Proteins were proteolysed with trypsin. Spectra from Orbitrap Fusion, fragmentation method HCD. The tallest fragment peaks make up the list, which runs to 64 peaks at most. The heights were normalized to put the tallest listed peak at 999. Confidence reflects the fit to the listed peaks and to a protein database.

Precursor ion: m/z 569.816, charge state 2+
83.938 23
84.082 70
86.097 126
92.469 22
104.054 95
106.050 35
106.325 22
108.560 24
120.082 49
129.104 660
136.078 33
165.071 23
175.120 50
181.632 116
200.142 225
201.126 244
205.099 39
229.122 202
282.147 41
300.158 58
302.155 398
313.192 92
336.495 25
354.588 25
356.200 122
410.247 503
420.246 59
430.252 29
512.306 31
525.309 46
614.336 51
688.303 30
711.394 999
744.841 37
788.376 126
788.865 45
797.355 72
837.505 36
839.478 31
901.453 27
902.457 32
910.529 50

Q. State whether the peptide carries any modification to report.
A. No, none to report.

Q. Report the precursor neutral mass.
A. 1137.617 Da, the result of (m/z minus 1.00728) times 2.

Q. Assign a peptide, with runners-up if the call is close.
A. DLAKPPSKPW, 0.99

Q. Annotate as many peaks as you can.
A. 84.082 is Imm-K-NH3; 86.097 is Imm-L/I; 200.142 is internal AK; 201.126 is a2; 205.099 is y1; 229.122 is b2; 282.147 is b3-H2O; 300.158 is b3; 302.155 is y2; 313.192 is internal PSK; 356.200 is y6²⁺; 410.247 is b4-H2O; 420.246 is y7²⁺; 430.252 is y3; 512.306 is y9²⁺; 525.309 is b5; 614.336 is y5; 711.394 is y6; 837.505 is b8; 839.478 is y7; 910.529 is y8

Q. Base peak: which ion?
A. m/z 711.394 is assigned as y6, that is, the last 6 residues (PPSKPW), charge 1+.